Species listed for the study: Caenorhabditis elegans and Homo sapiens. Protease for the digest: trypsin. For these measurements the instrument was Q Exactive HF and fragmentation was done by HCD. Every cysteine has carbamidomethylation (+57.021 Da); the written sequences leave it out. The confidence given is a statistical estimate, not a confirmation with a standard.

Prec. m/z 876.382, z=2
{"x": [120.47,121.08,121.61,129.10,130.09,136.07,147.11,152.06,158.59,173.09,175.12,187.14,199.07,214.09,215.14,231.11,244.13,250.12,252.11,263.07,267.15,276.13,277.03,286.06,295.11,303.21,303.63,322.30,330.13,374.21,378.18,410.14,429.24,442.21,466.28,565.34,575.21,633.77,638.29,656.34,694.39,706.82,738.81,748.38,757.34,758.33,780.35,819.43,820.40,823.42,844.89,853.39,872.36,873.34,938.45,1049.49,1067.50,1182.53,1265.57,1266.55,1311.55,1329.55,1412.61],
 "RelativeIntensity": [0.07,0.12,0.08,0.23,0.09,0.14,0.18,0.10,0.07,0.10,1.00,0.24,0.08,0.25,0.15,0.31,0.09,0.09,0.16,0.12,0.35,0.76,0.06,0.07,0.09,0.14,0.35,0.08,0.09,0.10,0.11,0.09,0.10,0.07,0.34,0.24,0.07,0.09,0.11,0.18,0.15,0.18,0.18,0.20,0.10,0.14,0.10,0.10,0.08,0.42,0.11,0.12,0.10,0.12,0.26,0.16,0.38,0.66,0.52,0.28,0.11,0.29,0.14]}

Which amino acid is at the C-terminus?
Residue: arginine (R).

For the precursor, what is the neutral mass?
M = (m/z − 1.00728) × 2 = 1750.749 Da.

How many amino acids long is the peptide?
The peptide is 14 residues long.

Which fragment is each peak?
{"y1+": 175.12, "y2+": 303.21, "y3+": 466.28, "y4+": 565.34, "y5+": 694.39, "y6+": 823.42, "y7+": 938.45, "y8+": 1067.50, "y9+": 1182.53, "y10+": 1329.55, "y11++": 738.81, "b3+": 276.13, "y8-H2O+": 1049.49, "y10-CH4SO+": 1265.57, "y10-H2O+": 1311.55, "internal M[Oxidation]D": 263.07, "internal FM[Oxidation]": 295.11, "internal FM[Oxidation]D": 410.14, "Imm-Y": 136.07}

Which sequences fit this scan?
GAFFM[Oxidation]DEDEEVYKR, 99%

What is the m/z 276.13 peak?
mz=276.13; ion=b3+; description=the first 3 residues (GAF), charge 1+

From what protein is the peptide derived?
Microfibrillar-associated protein 1 (MFAP1, P55081, Homo sapiens), residues 345 to 358.